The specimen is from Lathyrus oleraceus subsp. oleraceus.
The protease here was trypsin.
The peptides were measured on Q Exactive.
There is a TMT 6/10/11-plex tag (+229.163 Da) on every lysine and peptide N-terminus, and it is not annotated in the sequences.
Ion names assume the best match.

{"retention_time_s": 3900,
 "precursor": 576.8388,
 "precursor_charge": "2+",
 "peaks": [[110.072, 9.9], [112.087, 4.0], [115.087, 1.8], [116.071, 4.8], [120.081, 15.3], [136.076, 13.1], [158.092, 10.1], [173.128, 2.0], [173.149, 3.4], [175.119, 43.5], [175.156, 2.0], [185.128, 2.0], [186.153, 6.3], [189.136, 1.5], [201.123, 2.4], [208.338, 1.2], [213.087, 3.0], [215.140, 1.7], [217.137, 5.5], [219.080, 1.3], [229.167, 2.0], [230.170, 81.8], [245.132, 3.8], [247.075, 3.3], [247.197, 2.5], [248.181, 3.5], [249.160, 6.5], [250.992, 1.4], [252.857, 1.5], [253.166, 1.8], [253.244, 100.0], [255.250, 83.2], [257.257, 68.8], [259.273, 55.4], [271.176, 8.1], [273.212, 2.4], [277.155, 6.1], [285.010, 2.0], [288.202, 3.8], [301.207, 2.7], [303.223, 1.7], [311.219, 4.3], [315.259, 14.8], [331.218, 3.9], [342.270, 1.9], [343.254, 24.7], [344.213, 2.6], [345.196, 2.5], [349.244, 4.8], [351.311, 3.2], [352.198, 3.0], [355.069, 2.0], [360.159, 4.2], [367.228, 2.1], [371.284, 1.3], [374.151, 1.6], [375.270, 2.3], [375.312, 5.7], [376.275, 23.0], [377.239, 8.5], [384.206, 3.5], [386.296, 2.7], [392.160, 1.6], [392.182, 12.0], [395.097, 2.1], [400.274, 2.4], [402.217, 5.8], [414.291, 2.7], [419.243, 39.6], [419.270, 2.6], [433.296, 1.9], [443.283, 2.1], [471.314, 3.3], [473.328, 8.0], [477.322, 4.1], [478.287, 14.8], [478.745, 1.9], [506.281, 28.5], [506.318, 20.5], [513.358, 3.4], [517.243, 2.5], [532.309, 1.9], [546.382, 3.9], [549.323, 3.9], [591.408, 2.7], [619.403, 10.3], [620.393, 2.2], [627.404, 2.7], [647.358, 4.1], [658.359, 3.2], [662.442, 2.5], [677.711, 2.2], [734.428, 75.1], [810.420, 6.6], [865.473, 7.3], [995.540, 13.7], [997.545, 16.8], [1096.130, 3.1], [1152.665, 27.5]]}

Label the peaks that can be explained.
{"y1": 175.119, "y2": 288.202, "y3": 419.243, "y5": 647.358, "y6": 810.420, "b1": 343.254, "b2": 506.318, "b3": 619.403, "b4": 734.428, "b5": 865.473, "y1-NH3": 158.092, "y2-NH3": 271.176, "y3-NH3": 402.217, "y4-NH3": 517.243, "a1": 315.259, "a3": 591.408, "precursor": 1152.665, "int(LDM)": 360.159, "int(YLD)": 392.182, "imm(R-NH3)": 112.087, "imm(Y)": 136.076, "cleaved tag": 230.170}

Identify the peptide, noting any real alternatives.
LYLDMLR
Probability correct: 99%